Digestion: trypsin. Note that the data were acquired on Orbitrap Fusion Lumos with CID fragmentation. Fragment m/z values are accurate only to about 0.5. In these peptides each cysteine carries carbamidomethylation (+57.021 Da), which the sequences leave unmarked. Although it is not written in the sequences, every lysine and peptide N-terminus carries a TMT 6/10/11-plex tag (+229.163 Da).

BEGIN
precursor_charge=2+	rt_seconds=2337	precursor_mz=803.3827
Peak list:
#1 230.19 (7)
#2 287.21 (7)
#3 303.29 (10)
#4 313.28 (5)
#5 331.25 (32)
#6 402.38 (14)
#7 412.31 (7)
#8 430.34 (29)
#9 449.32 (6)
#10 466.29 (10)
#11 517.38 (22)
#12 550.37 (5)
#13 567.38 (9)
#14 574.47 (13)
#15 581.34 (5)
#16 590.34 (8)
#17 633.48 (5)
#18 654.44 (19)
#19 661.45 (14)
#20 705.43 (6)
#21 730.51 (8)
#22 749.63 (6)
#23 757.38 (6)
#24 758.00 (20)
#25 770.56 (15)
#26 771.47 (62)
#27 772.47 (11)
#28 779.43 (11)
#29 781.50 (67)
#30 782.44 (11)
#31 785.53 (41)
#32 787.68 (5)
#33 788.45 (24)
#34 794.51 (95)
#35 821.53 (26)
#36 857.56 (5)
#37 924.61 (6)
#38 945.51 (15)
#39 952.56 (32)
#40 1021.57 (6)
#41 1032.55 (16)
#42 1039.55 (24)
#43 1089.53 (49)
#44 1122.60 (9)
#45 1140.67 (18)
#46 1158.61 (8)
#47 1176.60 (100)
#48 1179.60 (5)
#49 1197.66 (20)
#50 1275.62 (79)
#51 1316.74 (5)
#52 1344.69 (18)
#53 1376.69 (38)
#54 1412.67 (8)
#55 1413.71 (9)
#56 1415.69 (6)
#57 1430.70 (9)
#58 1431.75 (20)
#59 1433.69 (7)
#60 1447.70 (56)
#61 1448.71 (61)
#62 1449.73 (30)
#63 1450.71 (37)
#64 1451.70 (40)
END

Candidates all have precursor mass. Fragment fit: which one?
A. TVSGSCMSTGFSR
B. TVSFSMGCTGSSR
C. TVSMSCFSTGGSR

Answer: A

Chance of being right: 99%
Annotation: 466.29 y(4); 567.38 y(5) +T; 654.44 y(6) +S; 785.53 y(7) +M; 945.51 y(8) +C; 1032.55 y(9) +S; 1089.53 y(10) +G; 1176.60 y(11) +S; 1275.62 y(12) +V; 331.25 b(1) +T; 430.34 b(2) +V; 517.38 b(3) +S; 574.47 b(4) +G; 661.45 b(5) +S; 821.53 b(6) +C; 952.56 b(7) +M; 1039.55 b(8) +S; 1140.67 b(9) +T; 1197.66 b(10) +G; 1344.69 b(11) +F; 1431.75 b(12) +S; 449.32 y(4)-NH3; 550.37 y(5)-NH3; 1158.61 y(11)-H2O; 412.31 b(2)-H2O; 1021.57 b(8)-H2O; 1122.60 b(9)-H2O; 1179.60 b(10)-H2O; 1413.71 b(12)-H2O; 303.29 a(1); 402.38 a(2); 633.48 a(5); 924.61 a(7); 1316.74 a(11); 794.51 parent-H2O(2+)